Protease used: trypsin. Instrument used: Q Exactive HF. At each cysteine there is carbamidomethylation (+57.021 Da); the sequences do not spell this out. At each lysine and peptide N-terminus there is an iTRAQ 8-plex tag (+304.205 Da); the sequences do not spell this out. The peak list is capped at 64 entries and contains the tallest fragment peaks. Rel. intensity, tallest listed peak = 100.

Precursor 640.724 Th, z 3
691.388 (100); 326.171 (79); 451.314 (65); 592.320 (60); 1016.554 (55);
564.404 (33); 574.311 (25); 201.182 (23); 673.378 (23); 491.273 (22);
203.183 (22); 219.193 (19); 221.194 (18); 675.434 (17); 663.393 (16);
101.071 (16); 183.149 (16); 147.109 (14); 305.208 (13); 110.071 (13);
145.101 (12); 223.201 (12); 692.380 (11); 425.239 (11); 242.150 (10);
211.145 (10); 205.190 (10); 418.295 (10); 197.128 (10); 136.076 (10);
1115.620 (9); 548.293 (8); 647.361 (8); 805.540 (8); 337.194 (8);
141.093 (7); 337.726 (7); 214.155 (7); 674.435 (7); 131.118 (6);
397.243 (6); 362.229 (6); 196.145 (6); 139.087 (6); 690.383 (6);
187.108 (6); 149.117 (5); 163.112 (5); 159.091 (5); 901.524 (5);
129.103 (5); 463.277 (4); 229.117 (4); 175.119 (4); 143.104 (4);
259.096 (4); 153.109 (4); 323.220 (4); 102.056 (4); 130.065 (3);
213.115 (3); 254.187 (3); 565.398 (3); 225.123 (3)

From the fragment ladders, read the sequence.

A precursor at m/z 640.724 with charge 3+ means a neutral mass of 1919.150 Da.

Here is the y series, read from the C-terminus and starting from water plus a proton (19.018):
y1 451.314: +432.296 = K(+304.21)
y2 564.404: +113.090 = L/I
y4 805.540: +241.136 = a gap, perhaps L/I + Q
From the final y ion to the whole peptide (MH+): 1114.62 = an unassigned stretch

b series, N-terminal end first, starting from the mass of a proton (1.007):
b1 362.229: +361.222 = G with the terminal +304.21
b2 491.273: +129.044 = E
b3 592.320: +101.047 = T
b4 691.388: +99.068 = V
b6 901.524: +210.136 = a gap, perhaps L/I + P
b7 1016.554: +115.030 = D
b8 1115.620: +99.066 = V

The steps fix GETV<210.136>DV<241.136>LK, where a mass stands for residues that they leave open. L is written for L/I.

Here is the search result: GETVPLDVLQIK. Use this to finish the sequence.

PL accounts for the 210.136 gap (calc. 210.137).
LQ accounts for the 241.136 gap (calc. 241.143).
Peptide mass: 1919.155 Da (calculated).

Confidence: very strong
Peaks accounted for: Imm-Q = 101.071, Imm-E = 102.056, internal PL-CO = 183.149, internal VP = 197.128, internal PL = 211.145, internal LQ-CO = 214.155, internal LD = 229.117, internal LQ = 242.150, cleaved tag = 305.208, internal PLD = 326.171, b1 = 362.229, internal VPLD = 425.239, y1 = 451.314, a2 = 463.277, b2 = 491.273, y2 = 564.404, b3-H2O = 574.311, b3 = 592.320, a4 = 663.393, b4-H2O = 673.378, y3-NH3 = 675.434, b4 = 691.388, y4 = 805.540, b6 = 901.524, b7 = 1016.554, b8 = 1115.620